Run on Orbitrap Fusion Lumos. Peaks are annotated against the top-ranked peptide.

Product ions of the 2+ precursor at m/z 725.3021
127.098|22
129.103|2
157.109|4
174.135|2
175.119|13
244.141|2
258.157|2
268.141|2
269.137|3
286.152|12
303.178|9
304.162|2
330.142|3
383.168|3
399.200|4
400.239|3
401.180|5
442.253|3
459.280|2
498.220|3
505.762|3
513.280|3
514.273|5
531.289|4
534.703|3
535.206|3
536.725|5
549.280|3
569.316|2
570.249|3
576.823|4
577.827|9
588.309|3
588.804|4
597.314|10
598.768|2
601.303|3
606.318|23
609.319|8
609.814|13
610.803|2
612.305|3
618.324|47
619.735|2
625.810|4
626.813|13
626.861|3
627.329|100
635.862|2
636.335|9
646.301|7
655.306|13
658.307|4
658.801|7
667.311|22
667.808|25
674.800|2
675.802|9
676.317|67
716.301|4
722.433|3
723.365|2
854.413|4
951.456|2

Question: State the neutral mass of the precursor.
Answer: Evaluating 2 × (m/z − 1.00728) gives 1448.590 Da.

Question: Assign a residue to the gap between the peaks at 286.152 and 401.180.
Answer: The residue mass of aspartate (D) is 115.027, which matches the gap of 115.028.

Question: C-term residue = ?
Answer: Residue: arginine (R).

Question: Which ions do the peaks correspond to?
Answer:
157.109	y1-H2O
175.119	y1
244.141	y2-H3PO4
258.157	a2
268.141	b2-H2O
286.152	b2
383.168	b3-H2O
400.239	y3-H3PO4
401.180	b3
498.220	y3
505.762	b8-H3PO4 2+
676.317	prec-H3PO4 2+
716.301	prec-H2O 2+
854.413	b7-H3PO4
951.456	y7-H3PO4

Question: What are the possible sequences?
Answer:
1) ERDLS[Phospho]RDRS[Phospho]R, 99%